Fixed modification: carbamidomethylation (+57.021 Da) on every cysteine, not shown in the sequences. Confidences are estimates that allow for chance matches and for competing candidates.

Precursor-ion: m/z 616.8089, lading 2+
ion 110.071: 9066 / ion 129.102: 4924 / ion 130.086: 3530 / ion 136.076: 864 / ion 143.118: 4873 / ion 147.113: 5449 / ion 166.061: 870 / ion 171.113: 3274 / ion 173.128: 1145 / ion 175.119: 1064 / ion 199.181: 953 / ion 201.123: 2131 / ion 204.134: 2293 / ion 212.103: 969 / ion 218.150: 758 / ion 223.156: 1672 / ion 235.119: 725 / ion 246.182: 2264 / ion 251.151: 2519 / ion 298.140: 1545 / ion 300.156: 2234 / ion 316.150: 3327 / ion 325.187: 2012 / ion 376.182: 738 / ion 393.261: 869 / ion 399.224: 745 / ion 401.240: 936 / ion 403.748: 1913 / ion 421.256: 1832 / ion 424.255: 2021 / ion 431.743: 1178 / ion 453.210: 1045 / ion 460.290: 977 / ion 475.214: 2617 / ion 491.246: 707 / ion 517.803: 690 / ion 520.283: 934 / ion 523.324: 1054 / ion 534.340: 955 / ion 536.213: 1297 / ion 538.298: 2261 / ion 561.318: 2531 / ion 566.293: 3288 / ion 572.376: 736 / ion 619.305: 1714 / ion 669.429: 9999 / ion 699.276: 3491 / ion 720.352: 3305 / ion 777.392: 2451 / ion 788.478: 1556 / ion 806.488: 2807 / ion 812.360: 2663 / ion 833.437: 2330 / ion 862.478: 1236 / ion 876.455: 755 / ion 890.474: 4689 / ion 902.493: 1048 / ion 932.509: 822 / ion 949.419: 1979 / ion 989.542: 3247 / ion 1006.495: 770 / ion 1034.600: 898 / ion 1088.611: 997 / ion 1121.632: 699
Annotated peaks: 147.11 y1+; 204.13 y2+; 376.18 y4+; 536.21 y5+; 699.28 y6+; 812.36 y7+; 949.42 y8+; 475.21 y8++; 171.11 b2+; 421.26 b4+; 534.34 b5+; 129.10 y1-H2O+; 130.09 y1-NH3+; 143.12 a2+; 393.26 a4+; 110.07 imm H; 136.08 imm Y
Rank 1: GLIHIYCGDGK
Probability correct: 0.99
Other possibilities: none close
Mods: only the fixed ones; Chemical formula: C54H85N15O16S; From protein: Cob(I)yrinic acid a,c-diamide adenosyltransferase (GQ588_08390, A0A857DJL0); Position in protein: 5-15

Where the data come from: Taxon: Dehalobacter restrictus. Protease used: trypsin. Instrument: Orbitrap Exploris 480; fragmentation: HCD.